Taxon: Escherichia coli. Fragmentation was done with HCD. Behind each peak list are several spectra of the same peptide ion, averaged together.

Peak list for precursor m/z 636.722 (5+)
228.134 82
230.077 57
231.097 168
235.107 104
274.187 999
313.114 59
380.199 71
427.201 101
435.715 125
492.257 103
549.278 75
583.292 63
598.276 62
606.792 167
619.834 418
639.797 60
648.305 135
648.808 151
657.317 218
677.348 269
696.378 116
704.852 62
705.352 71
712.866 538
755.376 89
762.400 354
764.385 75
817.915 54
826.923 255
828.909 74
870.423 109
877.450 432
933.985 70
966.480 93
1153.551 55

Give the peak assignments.
274.187 y2 +VR | 583.292 y5 +GHD | 696.378 y6 +L | 619.834 y11 2+ | 677.348 y12 2+ +D | 712.866 y13 2+ +A | 762.400 y14 2+ +V | 826.923 y15 2+ +E | 877.450 y16 2+ +T | 933.985 y17 2+ +L | 870.423 b8 | 435.715 b8 2+ | 492.257 b9 2+ +L | 549.278 b10 2+ +N | 606.792 b11 2+ +D | 657.317 b12 2+ +T | 764.385 b14 2+ +LT | 828.909 b15 2+ +E | 817.915 y15-H2O 2+ | 427.201 b8-NH3 2+ | 966.480 b9-NH3 | 598.276 b11-NH3 2+ | 648.305 b12-H2O 2+ | 648.808 b12-NH3 2+ | 704.852 b13-H2O 2+ | 755.376 b14-H2O 2+ | 228.134 internal LN | 230.077 internal ND | 231.097 internal TE | 705.352 b13-H2O 2+ isotope

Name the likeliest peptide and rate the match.
KFAHSNGQLNDTLTEVADGTLRDLGHDVR [99%]